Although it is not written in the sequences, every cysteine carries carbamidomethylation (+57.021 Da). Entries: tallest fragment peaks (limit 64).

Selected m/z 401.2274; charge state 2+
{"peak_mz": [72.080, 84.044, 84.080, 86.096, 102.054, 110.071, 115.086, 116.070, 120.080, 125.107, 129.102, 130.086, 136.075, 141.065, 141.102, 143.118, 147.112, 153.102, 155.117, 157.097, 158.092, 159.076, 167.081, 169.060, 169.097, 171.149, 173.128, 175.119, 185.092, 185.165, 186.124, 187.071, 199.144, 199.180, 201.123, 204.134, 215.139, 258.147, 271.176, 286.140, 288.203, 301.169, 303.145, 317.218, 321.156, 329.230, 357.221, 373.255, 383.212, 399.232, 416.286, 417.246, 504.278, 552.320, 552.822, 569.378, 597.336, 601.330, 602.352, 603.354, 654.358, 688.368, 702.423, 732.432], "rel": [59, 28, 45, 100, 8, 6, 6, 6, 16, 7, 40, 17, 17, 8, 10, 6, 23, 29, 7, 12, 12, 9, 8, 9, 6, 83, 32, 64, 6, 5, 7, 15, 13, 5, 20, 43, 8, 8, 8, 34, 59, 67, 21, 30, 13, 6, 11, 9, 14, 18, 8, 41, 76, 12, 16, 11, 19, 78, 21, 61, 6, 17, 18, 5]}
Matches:
1) LSPSELR	30%
2) LSPSEIR	30%
3) ISPSELR	30%
Precursor neutral mass: 800.440 Da
Identified fragments for the first candidate: 175.119 y1 | 288.203 y2 | 417.246 y3 | 504.278 y4 | 601.330 y5 | 301.169 y5²⁺ | 688.368 y6 | 201.123 b2 | 158.092 y1-NH3 | 271.176 y2-NH3 | 399.232 y3-H2O | 173.128 a2 | 84.044 imm E-H2O | 86.096 imm L/I | 102.054 imm E

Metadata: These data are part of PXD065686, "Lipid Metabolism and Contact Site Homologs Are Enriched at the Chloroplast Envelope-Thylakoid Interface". The sample comes from Lathyrus oleraceus. Recorded for this sample: material: chloroplast membrane fraction; extract: sucrose gradient membrane fraction, in-gel tryptic digest. enzyme=trypsin. The data come from Orbitrap Eclipse.